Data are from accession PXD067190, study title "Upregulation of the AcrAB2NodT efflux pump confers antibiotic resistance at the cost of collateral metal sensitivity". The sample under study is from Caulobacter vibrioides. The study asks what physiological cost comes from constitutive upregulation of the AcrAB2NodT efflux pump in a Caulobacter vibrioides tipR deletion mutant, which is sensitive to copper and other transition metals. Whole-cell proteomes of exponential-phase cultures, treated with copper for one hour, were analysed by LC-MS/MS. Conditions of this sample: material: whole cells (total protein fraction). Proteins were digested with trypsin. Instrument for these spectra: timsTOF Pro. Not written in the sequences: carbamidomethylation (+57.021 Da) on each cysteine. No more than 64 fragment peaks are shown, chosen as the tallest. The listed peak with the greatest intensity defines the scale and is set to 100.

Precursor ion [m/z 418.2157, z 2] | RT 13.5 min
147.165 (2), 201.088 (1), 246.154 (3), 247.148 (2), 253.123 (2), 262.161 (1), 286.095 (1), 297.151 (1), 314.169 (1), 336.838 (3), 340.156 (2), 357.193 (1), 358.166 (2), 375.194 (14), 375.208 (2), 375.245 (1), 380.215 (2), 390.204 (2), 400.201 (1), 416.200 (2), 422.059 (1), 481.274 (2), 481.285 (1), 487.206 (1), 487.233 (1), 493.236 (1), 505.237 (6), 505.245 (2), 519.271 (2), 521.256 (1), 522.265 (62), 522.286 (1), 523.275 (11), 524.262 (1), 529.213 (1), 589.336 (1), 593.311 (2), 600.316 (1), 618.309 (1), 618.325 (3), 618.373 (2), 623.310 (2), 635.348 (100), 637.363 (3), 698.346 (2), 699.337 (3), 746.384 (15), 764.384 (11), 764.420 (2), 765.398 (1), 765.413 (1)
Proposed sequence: AELFEAR - secure, 99%
Elemental formula: C37H58N10O12
Theoretical neutral mass: 834.4236 Da
Intensity explained: 75%
Backbone bonds with an ion: 5 of 6
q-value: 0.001
Source protein: DNA-directed RNA polymerase subunit beta' (rpoC, Q9AAU1)
Position in protein: 1133-1139
Taxon: Caulobacter vibrioides
Peptide ends: one end was not made by the enzyme
Fragment matches: b2 201.09, y2 246.15, y4-NH3 2+ 253.12, b3 314.17, y3-H2O 357.19, y3-NH3 358.17, y3 375.19, y4-NH3 505.24, y4 522.27, y5-NH3 618.33, y5 635.35, y6-H2O 746.38, y6 764.38